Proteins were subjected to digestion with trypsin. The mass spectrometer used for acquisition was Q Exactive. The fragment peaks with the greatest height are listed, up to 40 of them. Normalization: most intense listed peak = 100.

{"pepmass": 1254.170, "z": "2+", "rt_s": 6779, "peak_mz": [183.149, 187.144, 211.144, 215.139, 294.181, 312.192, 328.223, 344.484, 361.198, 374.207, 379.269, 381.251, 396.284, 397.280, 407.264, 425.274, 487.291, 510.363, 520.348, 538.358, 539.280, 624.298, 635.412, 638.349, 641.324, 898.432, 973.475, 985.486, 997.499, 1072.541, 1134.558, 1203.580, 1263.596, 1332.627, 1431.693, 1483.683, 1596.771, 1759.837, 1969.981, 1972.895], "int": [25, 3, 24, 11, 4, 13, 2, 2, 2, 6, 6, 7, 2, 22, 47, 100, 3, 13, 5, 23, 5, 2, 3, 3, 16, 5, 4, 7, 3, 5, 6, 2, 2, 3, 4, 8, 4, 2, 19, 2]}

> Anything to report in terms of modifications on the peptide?
No modifications to list.

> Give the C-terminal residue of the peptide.
It is lysine (K).

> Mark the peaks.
{"a(2)": 183.15, "int. IT-28": 187.14, "b(2)": 211.14, "int. IT": 215.14, "b(3)-18": 294.18, "b(3)": 312.19, "int. ITL": 328.22, "int. PIY": 374.21, "a(4)": 397.28, "b(4)-18": 407.26, "b(4)": 425.27, "int. IPIY": 487.29, "a(5)": 510.36, "b(5)-18": 520.35, "b(5)": 538.36, "y(5)": 539.28, "b(6)": 635.41, "y(6)": 638.35, "y(8)": 898.43, "y(17)^2+": 985.49, "y(9)": 997.50, "y(10)": 1134.56, "y(11)": 1263.60, "y(13)": 1483.68, "y(14)": 1596.77, "y(15)": 1759.84, "y(17)": 1969.98}

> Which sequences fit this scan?
PITLIPIYIGYEHVMEVGTYAK
Reliability: near certain, 99%

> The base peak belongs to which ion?
The ion at m/z 425.274 is b(4), corresponding to the first 4 residues (PITL), charge 1+.

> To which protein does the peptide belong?
Glycerol-3-phosphate acyltransferase (plsB, P58130, Escherichia coli), residues 416 to 437.

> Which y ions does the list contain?
y5, y6, y8, y9, y10, y11, y13, y14, y15 and y17.